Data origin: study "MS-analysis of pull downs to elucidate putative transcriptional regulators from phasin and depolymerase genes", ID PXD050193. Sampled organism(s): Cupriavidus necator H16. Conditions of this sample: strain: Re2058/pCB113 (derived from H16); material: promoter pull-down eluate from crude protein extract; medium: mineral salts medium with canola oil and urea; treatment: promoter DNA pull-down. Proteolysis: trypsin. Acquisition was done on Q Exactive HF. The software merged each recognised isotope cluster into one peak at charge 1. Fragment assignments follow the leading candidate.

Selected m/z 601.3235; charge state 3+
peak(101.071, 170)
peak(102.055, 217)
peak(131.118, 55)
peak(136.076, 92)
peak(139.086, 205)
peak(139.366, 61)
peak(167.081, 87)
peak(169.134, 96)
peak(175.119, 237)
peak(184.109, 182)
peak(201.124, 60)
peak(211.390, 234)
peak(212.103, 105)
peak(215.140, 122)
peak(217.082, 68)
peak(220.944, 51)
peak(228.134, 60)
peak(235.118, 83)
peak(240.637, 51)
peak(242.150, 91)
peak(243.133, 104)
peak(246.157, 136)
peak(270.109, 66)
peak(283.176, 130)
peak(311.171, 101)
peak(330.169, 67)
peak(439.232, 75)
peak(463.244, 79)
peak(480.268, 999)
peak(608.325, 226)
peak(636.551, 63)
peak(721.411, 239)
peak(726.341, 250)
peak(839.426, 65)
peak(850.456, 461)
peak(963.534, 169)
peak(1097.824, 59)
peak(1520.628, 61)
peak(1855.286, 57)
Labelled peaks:
175.119 y1
246.157 y2
480.268 y4
240.637 y4++
608.325 y5
721.411 y6
850.456 y7
963.534 y8
212.103 b2
311.171 b3
439.232 b4
726.341 b7
839.426 b8
463.244 y4-NH3
184.109 a2
283.176 a3
215.140 internal LE-CO
217.082 internal TD
228.134 internal VQ
235.118 internal PH
242.150 internal LQ
243.133 internal LE
330.169 internal TDL
101.071 imm(Q)
102.055 imm(E)
Leading candidate: [Carbamidomethyl]-GPVQATDLLELQPHAR 75%